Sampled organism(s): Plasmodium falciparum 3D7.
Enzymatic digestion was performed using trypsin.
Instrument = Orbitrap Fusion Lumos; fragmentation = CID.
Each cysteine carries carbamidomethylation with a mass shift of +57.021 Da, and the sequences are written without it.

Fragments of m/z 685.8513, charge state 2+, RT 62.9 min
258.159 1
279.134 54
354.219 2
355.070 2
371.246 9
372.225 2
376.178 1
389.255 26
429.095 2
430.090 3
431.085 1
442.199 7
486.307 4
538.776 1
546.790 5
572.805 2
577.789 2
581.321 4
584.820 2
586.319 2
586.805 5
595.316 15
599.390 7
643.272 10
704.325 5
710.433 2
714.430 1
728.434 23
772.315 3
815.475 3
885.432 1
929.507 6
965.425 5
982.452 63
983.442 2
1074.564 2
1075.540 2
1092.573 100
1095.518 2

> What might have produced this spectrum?
1) KFLPLESNYPY, probability 99%

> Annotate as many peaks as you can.
b9 = 1092.573; y8 = 982.452; y2 = 279.134; b3 = 389.255; b6 = 728.434; b10(2+) = 595.316; y5 = 643.272; b3-H2O = 371.246; y3 = 442.199; b5 = 599.390; b8 = 929.507; b9(2+) = 546.790; b10-NH3(2+) = 586.805; y8-NH3 = 965.425; PLESNY internal = 704.325; b4 = 486.307; y6 = 772.315; b9-NH3 = 1075.540; b3-NH3 = 372.225; b9-H2O = 1074.564; b2-H2O = 258.159

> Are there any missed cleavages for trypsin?
1, C-terminal to K1.

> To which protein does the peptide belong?
Serine-repeat antigen protein 6 (SERA6, Q9TY96), residues 701 to 711.

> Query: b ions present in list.
b3, b4, b5, b6, b8, b9 and b10.